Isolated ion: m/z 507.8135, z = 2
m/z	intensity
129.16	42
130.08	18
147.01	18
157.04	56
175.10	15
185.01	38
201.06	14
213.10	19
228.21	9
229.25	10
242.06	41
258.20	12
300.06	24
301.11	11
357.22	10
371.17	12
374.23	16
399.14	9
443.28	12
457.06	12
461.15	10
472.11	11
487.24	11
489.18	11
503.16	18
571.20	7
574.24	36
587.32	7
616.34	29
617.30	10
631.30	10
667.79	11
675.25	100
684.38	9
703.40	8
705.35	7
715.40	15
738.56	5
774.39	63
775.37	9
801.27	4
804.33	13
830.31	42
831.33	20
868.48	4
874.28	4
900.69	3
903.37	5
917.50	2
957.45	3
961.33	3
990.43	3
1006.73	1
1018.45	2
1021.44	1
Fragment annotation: y1 +K = 147.01, y3 +KV = 374.23, y4 +E = 503.16, y5 +L = 616.34, y6 +V = 715.40, y7 +D = 830.31, y8^2 +L = 472.11, b2 +AL = 185.01, b3 +D = 300.06, b4 +V = 399.14, b8 = 868.48, y1-H2O = 129.16, y3-NH3 = 357.22, a2 = 157.04, a4 = 371.17, y5 isotope = 617.30, y7 isotope = 831.33
Shortlist:
1. ALDVLEKVK (prob. 0.99)
PTMs: none | Formula: C46H83N11O14 | Monoisotopic mass: 1013.6121 Da | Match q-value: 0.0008 | Source protein: Chaperonin containing TCP1 subunit 6A S homeolog (cct6a.S, Q6GMA6) | Position in protein: 130-138 | Protein's organism: Xenopus laevis | Neutral mass: 1013.612 Da

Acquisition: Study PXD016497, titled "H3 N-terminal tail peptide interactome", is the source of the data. The sample was sourced from Xenopus laevis. Recorded for this sample: material: egg extract; extract: biotinylated H3.3 N-terminal tail peptide pull-down, streptavidin beads. Protein cleavage by trypsin. Measured on Orbitrap Fusion (HCD). Fragments were measured at unit resolution, so match them within 0.5 m/z.